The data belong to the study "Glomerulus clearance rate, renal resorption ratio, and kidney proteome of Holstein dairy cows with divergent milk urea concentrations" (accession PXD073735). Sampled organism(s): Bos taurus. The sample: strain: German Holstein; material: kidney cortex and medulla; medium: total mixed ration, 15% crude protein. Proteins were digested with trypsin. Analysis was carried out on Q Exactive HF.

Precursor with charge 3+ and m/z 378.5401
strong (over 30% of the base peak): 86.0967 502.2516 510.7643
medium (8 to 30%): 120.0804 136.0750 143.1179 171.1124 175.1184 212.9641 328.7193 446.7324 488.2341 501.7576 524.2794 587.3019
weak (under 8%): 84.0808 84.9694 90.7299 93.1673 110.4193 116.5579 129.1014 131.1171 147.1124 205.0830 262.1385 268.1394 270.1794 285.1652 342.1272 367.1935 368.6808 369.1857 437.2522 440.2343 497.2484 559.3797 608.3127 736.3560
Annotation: {"Imm-L/I": 86.0967, "Imm-Y": 136.0750, "y1": 175.1184, "int QR": 285.1652, "y6(2+)": 368.6808, "int RPD": 369.1857, "y3": 437.2522, "y7(2+)": 446.7324, "y8-H2O(2+)": 501.7576, "y8-NH3(2+)": 502.2516, "y8(2+)": 510.7643, "y4": 524.2794, "y6": 736.3560}
Top candidate: LQRPDSYVR (99%)
PTMs: none
Formula: C49H80N16O15
Calculated mass: 1132.5989 Da
Mass error: -0.4 ppm
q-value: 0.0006
From protein: (Lyso)-N-acylphosphatidylethanolamine lipase (ABHD4, Q5EA59)
Residues whose order the peaks leave open: P4-D5, Y7-V8